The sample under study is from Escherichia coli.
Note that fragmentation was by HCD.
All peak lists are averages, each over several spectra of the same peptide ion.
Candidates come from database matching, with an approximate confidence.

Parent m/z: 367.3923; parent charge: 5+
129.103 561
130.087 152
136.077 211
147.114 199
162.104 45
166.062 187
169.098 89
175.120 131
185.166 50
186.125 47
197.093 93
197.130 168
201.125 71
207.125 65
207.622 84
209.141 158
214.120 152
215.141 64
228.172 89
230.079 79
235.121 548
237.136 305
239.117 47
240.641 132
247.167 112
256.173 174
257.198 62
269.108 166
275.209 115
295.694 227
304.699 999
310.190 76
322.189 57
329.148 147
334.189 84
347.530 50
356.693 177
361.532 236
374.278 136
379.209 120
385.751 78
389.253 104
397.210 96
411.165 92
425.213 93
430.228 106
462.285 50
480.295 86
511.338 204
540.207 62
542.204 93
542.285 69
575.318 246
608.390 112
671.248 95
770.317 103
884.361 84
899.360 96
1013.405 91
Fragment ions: 147.114 = y1; 275.209 = y2; 374.278 = y3; 511.338 = y4; 256.173 = y4 2+; 608.390 = y5; 304.699 = y5 2+; 214.120 = b2; 329.148 = b3; 129.103 = y1-H2O; 130.087 = y1-NH3; 257.198 = y2-H2O; 197.093 = b2-NH3; 186.125 = a2; 334.189 = internal-PHV; 411.165 = internal-HTGD; 462.285 = internal-PHVK
Leading candidate: VNDIMHTGDEIPHVKK (90%)
Mods: none; Monoisotopic mass: 1831.9251 Da; Protein: Arabinose 5-phosphate isomerase KdsD (kdsD, P45395); Position in protein: 206-221; Protein's organism: Escherichia coli